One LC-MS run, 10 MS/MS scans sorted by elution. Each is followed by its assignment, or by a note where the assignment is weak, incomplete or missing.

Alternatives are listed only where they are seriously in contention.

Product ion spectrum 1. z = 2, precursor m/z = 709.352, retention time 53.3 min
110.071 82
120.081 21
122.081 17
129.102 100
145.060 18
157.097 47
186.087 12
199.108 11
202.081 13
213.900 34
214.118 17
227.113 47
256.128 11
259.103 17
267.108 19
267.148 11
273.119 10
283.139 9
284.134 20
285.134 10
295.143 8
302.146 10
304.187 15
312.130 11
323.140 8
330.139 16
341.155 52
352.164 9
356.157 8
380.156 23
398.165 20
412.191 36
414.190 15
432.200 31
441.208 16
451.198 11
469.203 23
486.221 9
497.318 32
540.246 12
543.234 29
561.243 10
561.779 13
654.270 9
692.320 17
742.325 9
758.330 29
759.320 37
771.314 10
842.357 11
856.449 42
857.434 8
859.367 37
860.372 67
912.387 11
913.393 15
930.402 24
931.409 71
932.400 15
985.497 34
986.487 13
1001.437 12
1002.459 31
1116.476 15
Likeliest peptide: FFHETEEPRPK via the M+1 peak (65%)
Identified fragments:
110.071 82 imm H
120.081 21 imm F
122.081 17 n/a
129.102 100 y1-H2O
145.060 18 n/a
157.097 47 n/a
186.087 12 n/a
199.108 11 n/a
202.081 13 n/a
213.900 34 n/a
214.118 17 n/a
227.113 47 n/a
256.128 11 n/a
259.103 17 n/a
267.108 19 n/a
267.148 11 a2
273.119 10 n/a
283.139 9 n/a
284.134 20 n/a
285.134 10 n/a
295.143 8 b2
302.146 10 n/a
304.187 15 n/a
312.130 11 n/a
323.140 8 n/a
330.139 16 n/a
341.155 52 n/a
352.164 9 n/a
356.157 8 n/a
380.156 23 n/a
398.165 20 n/a
412.191 36 n/a
414.190 15 b3-H2O
432.200 31 b3
441.208 16 n/a
451.198 11 n/a
469.203 23 n/a
486.221 9 n/a
497.318 32 y4
540.246 12 n/a
543.234 29 b4-H2O
561.243 10 b4
561.779 13 y9^2
654.270 9 n/a
692.320 17 n/a
742.325 9 n/a
758.330 29 n/a
759.320 37 n/a
771.314 10 n/a
842.357 11 n/a
856.449 42 y7
857.434 8 n/a
859.367 37 n/a
860.372 67 n/a
912.387 11 n/a
913.393 15 n/a
930.402 24 n/a
931.409 71 n/a
932.400 15 n/a
985.497 34 y8
986.487 13 n/a
1001.437 12 n/a
1002.459 31 n/a
1116.476 15 n/a

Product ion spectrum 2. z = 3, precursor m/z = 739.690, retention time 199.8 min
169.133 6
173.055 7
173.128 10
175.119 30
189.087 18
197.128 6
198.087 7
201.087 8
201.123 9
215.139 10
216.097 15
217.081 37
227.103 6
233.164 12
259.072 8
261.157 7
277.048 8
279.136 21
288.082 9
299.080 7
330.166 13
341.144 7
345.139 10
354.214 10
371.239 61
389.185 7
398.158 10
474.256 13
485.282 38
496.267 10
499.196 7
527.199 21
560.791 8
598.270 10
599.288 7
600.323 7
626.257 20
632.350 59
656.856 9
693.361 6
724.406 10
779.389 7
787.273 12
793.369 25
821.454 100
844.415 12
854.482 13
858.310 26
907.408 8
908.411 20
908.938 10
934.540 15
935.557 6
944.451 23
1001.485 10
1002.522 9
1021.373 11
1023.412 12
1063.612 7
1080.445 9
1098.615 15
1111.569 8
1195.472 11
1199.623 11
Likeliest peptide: SEIAEMEDIPLRTEEPTEK (90%)
Calculated mass: 2216.0518 Da; Matched intensity: 16%; Bonds covered: 7 of 18; Order taken from the database: S1-E2, M6-D8, P10-E15, P16-K19
Identified fragments:
169.133 6 n/a
173.055 7 n/a
173.128 10 n/a
175.119 30 n/a
189.087 18 a2
197.128 6 n/a
198.087 7 n/a
201.087 8 n/a
201.123 9 n/a
215.139 10 n/a
216.097 15 n/a
217.081 37 b2
227.103 6 n/a
233.164 12 n/a
259.072 8 n/a
261.157 7 n/a
277.048 8 n/a
279.136 21 n/a
288.082 9 n/a
299.080 7 n/a
330.166 13 b3
341.144 7 n/a
345.139 10 n/a
354.214 10 n/a
371.239 61 n/a
389.185 7 n/a
398.158 10 n/a
474.256 13 y4
485.282 38 n/a
496.267 10 n/a
499.196 7 n/a
527.199 21 n/a
560.791 8 n/a
598.270 10 n/a
599.288 7 n/a
600.323 7 y10^2
626.257 20 n/a
632.350 59 n/a
656.856 9 y11^2
693.361 6 n/a
724.406 10 n/a
779.389 7 n/a
787.273 12 n/a
793.369 25 n/a
821.454 100 n/a
844.415 12 y14^2
854.482 13 n/a
858.310 26 n/a
907.408 8 n/a
908.411 20 n/a
908.938 10 y15^2
934.540 15 n/a
935.557 6 n/a
944.451 23 y16^2
1001.485 10 n/a
1002.522 9 n/a
1021.373 11 n/a
1023.412 12 n/a
1063.612 7 n/a
1080.445 9 n/a
1098.615 15 n/a
1111.569 8 n/a
1195.472 11 n/a
1199.623 11 y10

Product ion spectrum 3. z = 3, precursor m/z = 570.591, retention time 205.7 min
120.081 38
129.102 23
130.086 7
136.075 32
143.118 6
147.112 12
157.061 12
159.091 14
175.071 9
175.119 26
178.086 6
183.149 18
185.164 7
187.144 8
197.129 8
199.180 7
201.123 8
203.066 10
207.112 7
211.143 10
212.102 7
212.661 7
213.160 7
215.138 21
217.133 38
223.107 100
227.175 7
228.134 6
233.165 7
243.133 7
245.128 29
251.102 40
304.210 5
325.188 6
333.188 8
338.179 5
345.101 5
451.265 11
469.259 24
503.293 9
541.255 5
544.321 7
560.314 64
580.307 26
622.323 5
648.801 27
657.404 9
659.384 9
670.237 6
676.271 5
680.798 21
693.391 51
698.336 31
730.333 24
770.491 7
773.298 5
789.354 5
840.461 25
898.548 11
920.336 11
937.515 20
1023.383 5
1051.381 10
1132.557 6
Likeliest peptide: SYVSQGEM[+15.9949]MVGGLASR, carrying a sodium ion in place of a proton (+21.982 Da) at an undetermined site (55%); or SYVSQGEMM[+15.9949]VGGLASR + a sodium ion in place of a proton (+21.982 Da) (site open) (30%)
Identified fragments (best match):
120.081 38 n/a
129.102 23 n/a
130.086 7 n/a
136.075 32 imm Y
143.118 6 n/a
147.112 12 n/a
157.061 12 n/a
159.091 14 n/a
175.071 9 n/a
175.119 26 y1
178.086 6 n/a
183.149 18 n/a
185.164 7 n/a
187.144 8 n/a
197.129 8 n/a
199.180 7 n/a
201.123 8 n/a
203.066 10 n/a
207.112 7 n/a
211.143 10 n/a
212.102 7 n/a
212.661 7 n/a
213.160 7 n/a
215.138 21 n/a
217.133 38 n/a
223.107 100 a2
227.175 7 n/a
228.134 6 int(GGL)
233.165 7 n/a
243.133 7 n/a
245.128 29 n/a
251.102 40 b2
304.210 5 n/a
325.188 6 n/a
333.188 8 y3
338.179 5 n/a
345.101 5 n/a
451.265 11 n/a
469.259 24 n/a
503.293 9 y5
541.255 5 n/a
544.321 7 n/a
560.314 64 y6
580.307 26 n/a
622.323 5 n/a
648.801 27 y13-CH4SO^2
657.404 9 n/a
659.384 9 y7
670.237 6 n/a
676.271 5 n/a
680.798 21 y13^2
693.391 51 n/a
698.336 31 y14-CH4SO^2
730.333 24 y14^2
770.491 7 n/a
773.298 5 b7
789.354 5 n/a
840.461 25 n/a
898.548 11 n/a
920.336 11 b8
937.515 20 n/a
1023.383 5 a9
1051.381 10 b9
1132.557 6 n/a

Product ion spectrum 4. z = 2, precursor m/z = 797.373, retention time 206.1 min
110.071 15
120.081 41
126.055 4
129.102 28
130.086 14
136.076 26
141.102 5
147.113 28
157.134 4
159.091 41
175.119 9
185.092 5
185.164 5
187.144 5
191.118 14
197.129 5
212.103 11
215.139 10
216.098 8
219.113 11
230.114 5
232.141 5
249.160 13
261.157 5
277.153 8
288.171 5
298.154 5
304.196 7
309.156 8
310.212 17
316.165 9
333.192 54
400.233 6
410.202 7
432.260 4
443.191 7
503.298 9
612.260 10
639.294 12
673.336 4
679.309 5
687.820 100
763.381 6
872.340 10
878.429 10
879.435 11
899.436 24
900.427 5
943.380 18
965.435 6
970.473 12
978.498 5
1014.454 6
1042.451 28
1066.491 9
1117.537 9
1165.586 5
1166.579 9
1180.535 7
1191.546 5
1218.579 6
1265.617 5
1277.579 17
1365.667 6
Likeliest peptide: FAPPDTSDMEAVWK (90%)
Calculated mass: 1592.7181 Da; Matched intensity: 36%; Bonds covered: 9 of 13; Order taken from the database: F1-A2, P4-D5, S7-D8, M9-E10
Identified fragments:
110.071 15 n/a
120.081 41 imm F
126.055 4 n/a
129.102 28 y1-H2O
130.086 14 y1-NH3
136.076 26 n/a
141.102 5 n/a
147.113 28 y1
157.134 4 n/a
159.091 41 imm W
175.119 9 n/a
185.092 5 n/a
185.164 5 n/a
187.144 5 n/a
191.118 14 a2
197.129 5 n/a
212.103 11 n/a
215.139 10 n/a
216.098 8 n/a
219.113 11 b2
230.114 5 n/a
232.141 5 n/a
249.160 13 n/a
261.157 5 n/a
277.153 8 n/a
288.171 5 a3
298.154 5 b3-H2O
304.196 7 n/a
309.156 8 n/a
310.212 17 n/a
316.165 9 b3
333.192 54 y2
400.233 6 n/a
410.202 7 n/a
432.260 4 y3
443.191 7 n/a
503.298 9 y4
612.260 10 n/a
639.294 12 n/a
673.336 4 n/a
679.309 5 y12-H2O^2
687.820 100 n/a
763.381 6 y6
872.340 10 n/a
878.429 10 n/a
879.435 11 n/a
899.436 24 n/a
900.427 5 n/a
943.380 18 n/a
965.435 6 y8
970.473 12 n/a
978.498 5 n/a
1014.454 6 n/a
1042.451 28 n/a
1066.491 9 y9
1117.537 9 n/a
1165.586 5 n/a
1166.579 9 n/a
1180.535 7 n/a
1191.546 5 n/a
1218.579 6 n/a
1265.617 5 n/a
1277.579 17 n/a
1365.667 6 n/a

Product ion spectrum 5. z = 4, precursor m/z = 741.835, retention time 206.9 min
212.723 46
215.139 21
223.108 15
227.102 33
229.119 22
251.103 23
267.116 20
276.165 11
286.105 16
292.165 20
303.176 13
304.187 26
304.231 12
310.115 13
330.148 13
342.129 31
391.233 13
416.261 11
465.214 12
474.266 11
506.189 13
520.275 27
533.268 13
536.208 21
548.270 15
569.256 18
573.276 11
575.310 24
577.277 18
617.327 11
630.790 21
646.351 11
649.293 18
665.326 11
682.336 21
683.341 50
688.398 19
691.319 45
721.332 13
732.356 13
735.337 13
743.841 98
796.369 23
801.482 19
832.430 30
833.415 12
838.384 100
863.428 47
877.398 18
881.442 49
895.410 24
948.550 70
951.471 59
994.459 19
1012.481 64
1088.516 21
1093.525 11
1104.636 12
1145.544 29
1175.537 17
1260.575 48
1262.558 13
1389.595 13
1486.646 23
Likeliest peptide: YKVEYPTMYSTDPEN[+0.9840]GHLFNC[+58.0055]IQR (99%)
Calculated mass: 2963.3106 Da; Matched intensity: 66%; Bonds covered: 19 of 23; Order taken from the database: Y1-K2, P6-T7, T11-D12, Q23-R24
Identified fragments:
212.723 46 n/a
215.139 21 n/a
223.108 15 int(YS-CO)
227.102 33 int(PE)
229.119 22 int(VE)
251.103 23 int(YS)
267.116 20 n/a
276.165 11 n/a
286.105 16 n/a
292.165 20 b2
303.176 13 y2
304.187 26 n/a
304.231 12 n/a
310.115 13 int(N[+0.9840]GH)
330.148 13 int(PTM)
342.129 31 int(DPE)
391.233 13 b3
416.261 11 y3
465.214 12 n/a
474.266 11 n/a
506.189 13 n/a
520.275 27 b4
533.268 13 n/a
536.208 21 int(PEN[+0.9840]GH)
548.270 15 n/a
569.256 18 n/a
573.276 11 y9^2
575.310 24 n/a
577.277 18 y4
617.327 11 n/a
630.790 21 y10^2
646.351 11 n/a
649.293 18 int(PEN[+0.9840]GHL)
665.326 11 b5-H2O
682.336 21 n/a
683.341 50 b5
688.398 19 n/a
691.319 45 y5
721.332 13 n/a
732.356 13 n/a
735.337 13 y12-NH3^2
743.841 98 y12^2
796.369 23 n/a
801.482 19 n/a
832.430 30 n/a
833.415 12 n/a
838.384 100 y6
863.428 47 b7-H2O
877.398 18 n/a
881.442 49 b7
895.410 24 y15^2
948.550 70 n/a
951.471 59 y7
994.459 19 b8-H2O
1012.481 64 b8
1088.516 21 y8
1093.525 11 n/a
1104.636 12 n/a
1145.544 29 y9
1175.537 17 b9
1260.575 48 y10
1262.558 13 b10
1389.595 13 y11
1486.646 23 y12

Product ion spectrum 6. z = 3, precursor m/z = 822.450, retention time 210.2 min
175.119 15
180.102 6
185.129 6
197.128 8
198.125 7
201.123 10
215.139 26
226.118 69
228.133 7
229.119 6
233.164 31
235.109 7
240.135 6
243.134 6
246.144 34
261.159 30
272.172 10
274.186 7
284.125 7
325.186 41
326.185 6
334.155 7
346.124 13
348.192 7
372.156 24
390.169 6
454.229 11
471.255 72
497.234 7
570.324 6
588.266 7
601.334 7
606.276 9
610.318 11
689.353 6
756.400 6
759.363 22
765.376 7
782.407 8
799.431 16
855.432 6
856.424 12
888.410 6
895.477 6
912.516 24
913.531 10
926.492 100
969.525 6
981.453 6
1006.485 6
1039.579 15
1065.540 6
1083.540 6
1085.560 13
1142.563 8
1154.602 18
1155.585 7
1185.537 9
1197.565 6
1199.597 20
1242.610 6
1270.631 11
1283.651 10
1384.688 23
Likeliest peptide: IKQDSNLIGPEGGVLSSTVVPQVQ (90%)
Calculated mass: 2464.3173 Da; Matched intensity: 37%; Bonds covered: 5 of 23; Order taken from the database: I1-L7, G9-V19, P21-Q22, V23-Q24
Identified fragments:
175.119 15 n/a
180.102 6 n/a
185.129 6 n/a
197.128 8 n/a
198.125 7 n/a
201.123 10 n/a
215.139 26 n/a
226.118 69 n/a
228.133 7 y2-H2O
229.119 6 y2-NH3
233.164 31 n/a
235.109 7 n/a
240.135 6 n/a
243.134 6 n/a
246.144 34 y2
261.159 30 n/a
272.172 10 n/a
274.186 7 n/a
284.125 7 int(GPE)
325.186 41 int(VPQ)
326.185 6 n/a
334.155 7 n/a
346.124 13 n/a
348.192 7 n/a
372.156 24 n/a
390.169 6 n/a
454.229 11 y4-NH3
471.255 72 y4
497.234 7 n/a
570.324 6 y5
588.266 7 n/a
601.334 7 n/a
606.276 9 n/a
610.318 11 n/a
689.353 6 n/a
756.400 6 n/a
759.363 22 n/a
765.376 7 n/a
782.407 8 b7-NH3
799.431 16 b7
855.432 6 n/a
856.424 12 n/a
888.410 6 n/a
895.477 6 n/a
912.516 24 b8
913.531 10 n/a
926.492 100 y9-H2O
969.525 6 n/a
981.453 6 n/a
1006.485 6 n/a
1039.579 15 y10-H2O
1065.540 6 n/a
1083.540 6 n/a
1085.560 13 n/a
1142.563 8 n/a
1154.602 18 n/a
1155.585 7 n/a
1185.537 9 n/a
1197.565 6 n/a
1199.597 20 n/a
1242.610 6 n/a
1270.631 11 n/a
1283.651 10 n/a
1384.688 23 n/a

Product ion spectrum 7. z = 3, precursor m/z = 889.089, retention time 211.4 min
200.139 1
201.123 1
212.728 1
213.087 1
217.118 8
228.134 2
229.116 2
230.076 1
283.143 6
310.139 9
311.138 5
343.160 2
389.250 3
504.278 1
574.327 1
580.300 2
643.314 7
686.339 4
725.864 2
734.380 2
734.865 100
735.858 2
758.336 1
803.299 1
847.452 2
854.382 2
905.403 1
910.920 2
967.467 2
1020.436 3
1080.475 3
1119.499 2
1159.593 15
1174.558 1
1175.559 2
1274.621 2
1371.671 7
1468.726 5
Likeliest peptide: AVGSSMAQLLTC[+58.0055]AAQGN[+0.9840]EHYTGVAAR (45%); or AVGSSMAQLLTC[+58.0055]AAQGNEHYTGVAAR via the M+1 peak (5%)
Identified fragments (best match):
200.139 1 a3
201.123 1 n/a
212.728 1 n/a
213.087 1 n/a
217.118 8 n/a
228.134 2 b3
229.116 2 n/a
230.076 1 n/a
283.143 6 n/a
310.139 9 n/a
311.138 5 n/a
343.160 2 n/a
389.250 3 n/a
504.278 1 n/a
574.327 1 y6
580.300 2 n/a
643.314 7 y12-H2O^2
686.339 4 n/a
725.864 2 n/a
734.380 2 n/a
734.865 100 n/a
735.858 2 n/a
758.336 1 n/a
803.299 1 n/a
847.452 2 n/a
854.382 2 y16^2
905.403 1 n/a
910.920 2 y17^2
967.467 2 y18^2
1020.436 3 n/a
1080.475 3 n/a
1119.499 2 n/a
1159.593 15 n/a
1174.558 1 n/a
1175.559 2 y11
1274.621 2 n/a
1371.671 7 n/a
1468.726 5 n/a

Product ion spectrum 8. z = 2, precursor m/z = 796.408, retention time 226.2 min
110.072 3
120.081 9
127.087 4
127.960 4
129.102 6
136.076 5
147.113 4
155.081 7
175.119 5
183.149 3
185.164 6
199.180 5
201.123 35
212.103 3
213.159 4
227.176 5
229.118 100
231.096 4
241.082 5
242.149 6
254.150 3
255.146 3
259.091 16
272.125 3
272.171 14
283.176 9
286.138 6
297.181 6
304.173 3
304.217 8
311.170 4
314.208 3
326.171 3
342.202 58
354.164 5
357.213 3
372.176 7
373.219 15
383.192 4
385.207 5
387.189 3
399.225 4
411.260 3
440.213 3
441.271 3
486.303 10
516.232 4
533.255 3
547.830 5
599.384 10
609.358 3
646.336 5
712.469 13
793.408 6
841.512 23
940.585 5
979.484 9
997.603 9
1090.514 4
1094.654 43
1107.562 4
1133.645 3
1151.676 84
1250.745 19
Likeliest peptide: EELLQWFLQEEK (90%)
Calculated mass: 1590.7930 Da; Matched intensity: 13%; Bonds covered: 7 of 11; Order taken from the database: L4-Q5, Q9-E11
Identified fragments:
110.072 3 n/a
120.081 9 imm F
127.087 4 n/a
127.960 4 n/a
129.102 6 y1-H2O
136.076 5 n/a
147.113 4 y1
155.081 7 n/a
175.119 5 n/a
183.149 3 n/a
185.164 6 n/a
199.180 5 n/a
201.123 35 n/a
212.103 3 n/a
213.159 4 n/a
227.176 5 n/a
229.118 100 n/a
231.096 4 a2
241.082 5 b2-H2O
242.149 6 n/a
254.150 3 n/a
255.146 3 n/a
259.091 16 b2
272.125 3 n/a
272.171 14 n/a
283.176 9 n/a
286.138 6 n/a
297.181 6 n/a
304.173 3 n/a
304.217 8 n/a
311.170 4 n/a
314.208 3 n/a
326.171 3 n/a
342.202 58 n/a
354.164 5 b3-H2O
357.213 3 n/a
372.176 7 b3
373.219 15 n/a
383.192 4 n/a
385.207 5 n/a
387.189 3 y3-H2O
399.225 4 n/a
411.260 3 n/a
440.213 3 n/a
441.271 3 n/a
486.303 10 n/a
516.232 4 y4-NH3
533.255 3 y4
547.830 5 n/a
599.384 10 n/a
609.358 3 n/a
646.336 5 y5
712.469 13 n/a
793.408 6 y6
841.512 23 n/a
940.585 5 n/a
979.484 9 y7
997.603 9 n/a
1090.514 4 y8-NH3
1094.654 43 n/a
1107.562 4 n/a
1133.645 3 n/a
1151.676 84 n/a
1250.745 19 n/a

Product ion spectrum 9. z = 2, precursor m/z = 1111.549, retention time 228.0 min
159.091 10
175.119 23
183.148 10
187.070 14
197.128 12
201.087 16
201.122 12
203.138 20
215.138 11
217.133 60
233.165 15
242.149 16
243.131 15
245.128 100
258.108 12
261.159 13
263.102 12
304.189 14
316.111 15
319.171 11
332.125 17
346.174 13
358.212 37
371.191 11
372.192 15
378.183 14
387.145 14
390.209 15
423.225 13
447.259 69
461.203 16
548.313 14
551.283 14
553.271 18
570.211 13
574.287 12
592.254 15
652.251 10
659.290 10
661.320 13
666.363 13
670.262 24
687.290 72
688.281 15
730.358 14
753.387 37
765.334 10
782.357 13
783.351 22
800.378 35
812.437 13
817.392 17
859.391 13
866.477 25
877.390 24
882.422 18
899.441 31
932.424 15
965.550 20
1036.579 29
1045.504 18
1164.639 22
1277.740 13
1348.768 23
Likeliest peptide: DAEASNVLVGEVDFLDTPFIA (90%)
Calculated mass: 2221.0790 Da; Matched intensity: 34%; Bonds covered: 9 of 20; Order taken from the database: D1-A2, S5-V7, G10-D16, P18-F19, I20-A21
Identified fragments:
159.091 10 n/a
175.119 23 n/a
183.148 10 n/a
187.070 14 b2
197.128 12 n/a
201.087 16 n/a
201.122 12 n/a
203.138 20 y2
215.138 11 n/a
217.133 60 n/a
233.165 15 n/a
242.149 16 n/a
243.131 15 n/a
245.128 100 n/a
258.108 12 n/a
261.159 13 n/a
263.102 12 n/a
304.189 14 n/a
316.111 15 b3
319.171 11 n/a
332.125 17 n/a
346.174 13 int(TPF)
358.212 37 int(PFI)
371.191 11 n/a
372.192 15 n/a
378.183 14 n/a
387.145 14 b4
390.209 15 n/a
423.225 13 n/a
447.259 69 y4
461.203 16 int(DTPF)
548.313 14 y5
551.283 14 n/a
553.271 18 n/a
570.211 13 b6-H2O
574.287 12 n/a
592.254 15 n/a
652.251 10 n/a
659.290 10 n/a
661.320 13 n/a
666.363 13 n/a
670.262 24 b7-NH3
687.290 72 b7
688.281 15 n/a
730.358 14 n/a
753.387 37 n/a
765.334 10 n/a
782.357 13 b8-H2O
783.351 22 b8-NH3
800.378 35 b8
812.437 13 n/a
817.392 17 n/a
859.391 13 n/a
866.477 25 n/a
877.390 24 n/a
882.422 18 b9-NH3
899.441 31 b9
932.424 15 n/a
965.550 20 n/a
1036.579 29 n/a
1045.504 18 n/a
1164.639 22 n/a
1277.740 13 n/a
1348.768 23 n/a

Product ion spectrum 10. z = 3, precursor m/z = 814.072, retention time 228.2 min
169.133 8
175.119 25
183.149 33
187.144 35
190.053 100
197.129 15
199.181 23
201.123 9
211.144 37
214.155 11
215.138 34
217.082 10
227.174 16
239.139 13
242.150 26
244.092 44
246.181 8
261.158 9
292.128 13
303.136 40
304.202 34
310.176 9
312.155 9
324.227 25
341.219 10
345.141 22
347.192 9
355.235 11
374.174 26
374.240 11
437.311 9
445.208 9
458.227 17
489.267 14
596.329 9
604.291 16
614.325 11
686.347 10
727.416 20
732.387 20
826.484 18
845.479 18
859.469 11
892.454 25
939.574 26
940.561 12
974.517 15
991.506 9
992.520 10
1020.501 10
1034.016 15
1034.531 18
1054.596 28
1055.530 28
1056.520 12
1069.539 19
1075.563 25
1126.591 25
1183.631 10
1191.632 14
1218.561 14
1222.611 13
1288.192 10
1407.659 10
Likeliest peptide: MIAAQLLAY[+79.9663]YFTELKDDQVK (50%); or MIAAQLLAYY[+79.9663]FTELKDDQVK (25%)
Identified fragments (best match):
169.133 8 n/a
175.119 25 n/a
183.149 33 n/a
187.144 35 n/a
190.053 100 n/a
197.129 15 n/a
199.181 23 n/a
201.123 9 n/a
211.144 37 n/a
214.155 11 n/a
215.138 34 n/a
217.082 10 n/a
227.174 16 n/a
239.139 13 n/a
242.150 26 n/a
244.092 44 n/a
246.181 8 y2
261.158 9 n/a
292.128 13 n/a
303.136 40 n/a
304.202 34 n/a
310.176 9 n/a
312.155 9 n/a
324.227 25 n/a
341.219 10 n/a
345.141 22 n/a
347.192 9 n/a
355.235 11 n/a
374.174 26 n/a
374.240 11 y3
437.311 9 n/a
445.208 9 n/a
458.227 17 n/a
489.267 14 y4
596.329 9 n/a
604.291 16 y5
614.325 11 n/a
686.347 10 n/a
727.416 20 n/a
732.387 20 y6
826.484 18 n/a
845.479 18 y7
859.469 11 n/a
892.454 25 n/a
939.574 26 n/a
940.561 12 n/a
974.517 15 y8
991.506 9 n/a
992.520 10 n/a
1020.501 10 n/a
1034.016 15 n/a
1034.531 18 n/a
1054.596 28 n/a
1055.530 28 n/a
1056.520 12 n/a
1069.539 19 n/a
1075.563 25 y9
1126.591 25 n/a
1183.631 10 n/a
1191.632 14 n/a
1218.561 14 b10
1222.611 13 n/a
1288.192 10 n/a
1407.659 10 n/a

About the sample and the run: The study covers Callithrix jacchus and Mus musculus. Proteolysis was carried out with trypsin. The mass spectrometer used was Q Exactive HF-X, with HCD as the fragmentation method.